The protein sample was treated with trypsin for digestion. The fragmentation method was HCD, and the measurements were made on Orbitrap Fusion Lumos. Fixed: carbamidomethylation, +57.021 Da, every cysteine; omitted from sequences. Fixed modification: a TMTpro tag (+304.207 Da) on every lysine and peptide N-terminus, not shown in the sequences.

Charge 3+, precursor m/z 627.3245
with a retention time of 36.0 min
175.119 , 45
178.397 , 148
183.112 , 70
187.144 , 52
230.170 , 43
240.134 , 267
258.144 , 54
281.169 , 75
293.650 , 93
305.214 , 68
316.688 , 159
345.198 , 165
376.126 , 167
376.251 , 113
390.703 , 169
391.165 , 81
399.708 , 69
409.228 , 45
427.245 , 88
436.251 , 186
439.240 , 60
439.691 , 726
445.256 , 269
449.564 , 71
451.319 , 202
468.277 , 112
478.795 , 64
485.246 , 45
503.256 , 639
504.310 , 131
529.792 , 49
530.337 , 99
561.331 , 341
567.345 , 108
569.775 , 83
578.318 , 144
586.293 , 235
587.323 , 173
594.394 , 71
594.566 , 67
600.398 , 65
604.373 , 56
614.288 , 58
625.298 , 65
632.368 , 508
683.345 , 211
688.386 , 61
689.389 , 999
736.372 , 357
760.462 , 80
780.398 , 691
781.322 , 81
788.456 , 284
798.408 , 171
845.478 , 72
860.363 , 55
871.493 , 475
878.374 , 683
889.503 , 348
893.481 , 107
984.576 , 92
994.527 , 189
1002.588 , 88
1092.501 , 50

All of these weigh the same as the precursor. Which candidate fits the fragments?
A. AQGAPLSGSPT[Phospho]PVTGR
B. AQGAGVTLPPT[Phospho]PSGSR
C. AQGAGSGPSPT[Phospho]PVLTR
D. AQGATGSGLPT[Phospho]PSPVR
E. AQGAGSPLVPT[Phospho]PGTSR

B
b and y ions with a match: 5 for A, 15 for B, 6 for C, 5 for D and 6 for E.

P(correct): 0.95
Fragment annotation: 175.119 y1 | 503.256 y5 | 781.322 y7 | 391.165 y7++ | 878.374 y8 | 439.691 y8++ | 1092.501 y10 | 376.251 b1 | 504.310 b2 | 561.331 b3 | 632.368 b4 | 689.389 b5 | 788.456 b6 | 889.503 b7 | 1002.588 b8 | 485.246 y5-H2O | 586.293 y6-H3PO4 | 293.650 y6-H3PO4++ | 683.345 y7-H3PO4 | 780.398 y8-H3PO4 | 860.363 y8-H2O | 390.703 y8-H3PO4++ | 893.481 y9-H3PO4 | 994.527 y10-H3PO4 | 871.493 b7-H2O | 984.576 b8-H2O | 604.373 a4 | 760.462 a6 | 240.134 GVT-H2O internal | 258.144 GVT internal | 376.126 PPT[Phospho] internal | 305.214 whole tag